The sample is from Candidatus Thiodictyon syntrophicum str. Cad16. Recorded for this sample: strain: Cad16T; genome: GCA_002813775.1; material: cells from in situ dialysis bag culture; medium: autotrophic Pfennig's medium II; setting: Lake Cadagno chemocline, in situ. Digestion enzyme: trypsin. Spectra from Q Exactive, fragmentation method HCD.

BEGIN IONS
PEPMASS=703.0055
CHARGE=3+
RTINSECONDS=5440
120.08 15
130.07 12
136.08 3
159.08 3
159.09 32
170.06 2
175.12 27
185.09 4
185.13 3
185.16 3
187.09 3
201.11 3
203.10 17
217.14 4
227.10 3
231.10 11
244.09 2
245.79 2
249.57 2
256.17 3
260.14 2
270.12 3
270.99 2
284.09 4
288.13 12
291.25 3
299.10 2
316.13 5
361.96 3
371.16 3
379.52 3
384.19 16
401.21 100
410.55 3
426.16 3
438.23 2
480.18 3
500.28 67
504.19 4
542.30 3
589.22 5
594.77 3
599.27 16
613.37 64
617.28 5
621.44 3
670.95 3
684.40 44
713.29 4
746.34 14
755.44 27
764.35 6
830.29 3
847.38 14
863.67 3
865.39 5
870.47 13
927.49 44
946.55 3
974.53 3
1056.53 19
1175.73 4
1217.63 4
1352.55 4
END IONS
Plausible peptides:
1. TEGTDLFTWEGDAALVPER (99%)
Elemental formula: C93H139N23O33; Precursor mass error: +1.9 ppm; Explained intensity: 85%; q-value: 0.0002; Organism: Candidatus Thiodictyon; Stretches of unproven order: T1-E2, G3-D5, P17-E18
Annotated peaks:
ion	m/z
y1 +R	175.12
y3 +PE	401.21
y3^2	201.11
y4 +V	500.28
y5 +L	613.37
y6 +A	684.40
y7 +A	755.44
y8 +D	870.47
y9 +G	927.49
y10 +E	1056.53
b2 +TE	231.10
b5 +GTD	504.19
b6 +L	617.28
b7 +F	764.35
b8 +T	865.39
y3-17	384.19
b4-18	371.16
b6-18	599.27
b7-18	746.34
b8-18	847.38
a2	203.10
int. GT	159.08
int. AL	185.13
int. PE	227.10
int. GDA	244.09
int. AAL	256.17
int. TW-28	260.14
int. TW-18	270.12
int. TW	288.13
int. WE	316.13
imm(F)	120.08
imm(W)	159.09